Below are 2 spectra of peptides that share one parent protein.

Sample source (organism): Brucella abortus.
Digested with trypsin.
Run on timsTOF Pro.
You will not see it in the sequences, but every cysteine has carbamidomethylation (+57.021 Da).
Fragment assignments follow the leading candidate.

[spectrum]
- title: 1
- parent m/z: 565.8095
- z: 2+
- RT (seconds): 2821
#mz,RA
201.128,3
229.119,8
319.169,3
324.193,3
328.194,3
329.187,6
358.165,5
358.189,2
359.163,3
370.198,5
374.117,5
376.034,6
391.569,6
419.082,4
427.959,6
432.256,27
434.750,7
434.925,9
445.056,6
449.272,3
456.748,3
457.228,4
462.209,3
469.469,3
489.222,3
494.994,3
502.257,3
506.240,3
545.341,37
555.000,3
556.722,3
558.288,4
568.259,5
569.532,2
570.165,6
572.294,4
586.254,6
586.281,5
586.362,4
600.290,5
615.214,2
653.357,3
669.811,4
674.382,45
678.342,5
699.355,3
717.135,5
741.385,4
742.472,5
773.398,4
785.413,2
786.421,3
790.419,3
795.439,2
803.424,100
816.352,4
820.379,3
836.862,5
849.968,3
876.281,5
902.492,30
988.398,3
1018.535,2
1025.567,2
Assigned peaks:
* 319.169 = y3
* 432.256 = y4
* 545.341 = y5
* 674.382 = y6
* 803.424 = y7
* 902.492 = y8
* 229.119 = b2
* 457.228 = b4
* 699.355 = b6
* 785.413 = y7-H2O
* 568.259 = b5-H2O
Peptide: DLVEEIISGR 0.99

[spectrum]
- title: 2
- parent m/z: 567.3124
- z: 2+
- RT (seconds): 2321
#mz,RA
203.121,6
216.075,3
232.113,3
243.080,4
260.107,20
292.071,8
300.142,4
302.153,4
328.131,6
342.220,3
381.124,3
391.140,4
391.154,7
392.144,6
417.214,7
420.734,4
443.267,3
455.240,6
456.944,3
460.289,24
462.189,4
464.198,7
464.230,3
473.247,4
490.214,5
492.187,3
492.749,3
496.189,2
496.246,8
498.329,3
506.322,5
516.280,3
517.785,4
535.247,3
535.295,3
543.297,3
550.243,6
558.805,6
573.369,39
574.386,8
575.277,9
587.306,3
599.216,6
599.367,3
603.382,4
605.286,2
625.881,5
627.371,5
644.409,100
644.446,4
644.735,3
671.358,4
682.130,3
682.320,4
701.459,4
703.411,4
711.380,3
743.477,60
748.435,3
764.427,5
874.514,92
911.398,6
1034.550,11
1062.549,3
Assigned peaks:
* 460.289 = y4
* 573.369 = y5
* 644.409 = y6
* 743.477 = y7
* 874.514 = y8
* 1034.550 = y9
* 517.785 = y9^2+
* 260.107 = b2
* 391.140 = b3
* 490.214 = b4
* 342.220 = y3-NH3
* 443.267 = y4-NH3
* 627.371 = y6-NH3
* 232.113 = a2
* 558.805 = precursor-NH3^2+
* 302.153 = internal MVA
Peptide: VCMVALTLAR 0.99

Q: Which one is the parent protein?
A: Ribonucleoside-diphosphate reductase (nrdE, Q577C8).

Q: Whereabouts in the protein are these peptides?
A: VCMVALTLAR (129-138), DLVEEIISGR (146-155).

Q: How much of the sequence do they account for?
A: Coverage by residue: 20 of 713 (3%).